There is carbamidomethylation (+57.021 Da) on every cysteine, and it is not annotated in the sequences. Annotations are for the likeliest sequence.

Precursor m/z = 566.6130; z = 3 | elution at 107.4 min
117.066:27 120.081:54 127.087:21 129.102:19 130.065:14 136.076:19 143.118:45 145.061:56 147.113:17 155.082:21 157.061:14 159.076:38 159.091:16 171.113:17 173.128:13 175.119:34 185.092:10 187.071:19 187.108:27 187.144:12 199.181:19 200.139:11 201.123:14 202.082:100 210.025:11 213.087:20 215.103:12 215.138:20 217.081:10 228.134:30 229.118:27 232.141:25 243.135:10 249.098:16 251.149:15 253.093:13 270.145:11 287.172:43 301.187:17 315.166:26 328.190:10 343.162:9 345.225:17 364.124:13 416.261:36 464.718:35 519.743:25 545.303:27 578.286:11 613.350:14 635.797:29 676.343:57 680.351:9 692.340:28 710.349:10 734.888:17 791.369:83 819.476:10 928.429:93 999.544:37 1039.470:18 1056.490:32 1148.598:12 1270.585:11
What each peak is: {"a2": 117.066, "int GL-28": 143.118, "b2": 145.061, "int GL": 171.113, "y1": 175.119, "int DV-28": 187.108, "int VQ-28": 200.139, "int LD-28": 201.123, "b3": 202.082, "int DV": 215.103, "int VQ": 228.134, "int LD": 229.118, "y2": 232.141, "int HD": 253.093, "a4": 287.172, "b4": 315.166, "int DVQ": 343.162, "y3": 345.225, "y4": 416.261, "y8^2": 464.718, "y9-18^2": 519.743, "y5": 545.303, "y10^2": 578.286, "y11^2": 635.797, "y6": 676.343, "y12^2": 692.340, "y7": 791.369, "y8": 928.429, "y9-17": 1039.470, "y9": 1056.490, "y11": 1270.585}
Possible identities:
1) SGGLLDVQHDMEALGR, probability 0.99
Modified residues: none
Formula: C70H116N22O25S
Monoisotopic mass: 1696.8203 Da
Precursor error: -1.8 ppm
Explained intensity: 64%
Bond coverage: 14 of 15
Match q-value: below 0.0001
Source protein: threonine synthase (LOC100788585, Q2Q021)
Position in protein: 94-109
Organism: Glycine max
Residues the ladder does not order: S1-G2

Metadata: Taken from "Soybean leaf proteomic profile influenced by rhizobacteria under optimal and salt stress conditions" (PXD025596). The origin of the sample is Glycine max. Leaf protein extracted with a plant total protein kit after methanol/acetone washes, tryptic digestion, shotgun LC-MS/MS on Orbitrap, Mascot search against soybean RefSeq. Proteolysis was carried out with trypsin. MS used: Q Exactive HF.